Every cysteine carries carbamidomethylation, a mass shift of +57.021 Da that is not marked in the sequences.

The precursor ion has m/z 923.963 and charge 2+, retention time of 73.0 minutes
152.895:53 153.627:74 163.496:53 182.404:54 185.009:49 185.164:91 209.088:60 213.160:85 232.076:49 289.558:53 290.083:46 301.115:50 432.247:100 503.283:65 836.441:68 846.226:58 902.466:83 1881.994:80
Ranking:
#1 VIACELGTTGENVAN[+0.9840]GIK | low
Measured neutral mass: 1845.911 Da
Assignments: 432.247 -> y4, 185.164 -> a2, 213.160 -> b2, 902.466 -> y9, 503.283 -> y5, 301.115 -> internal GEN

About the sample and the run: Experimental condition: organism: Clostridium kluyveri-dominated enrichment culture; material: cell pellet; medium: mineral medium. Enzyme used for proteolysis: trypsin. Instrument used: Q Exactive. Fragmentation used: HCD.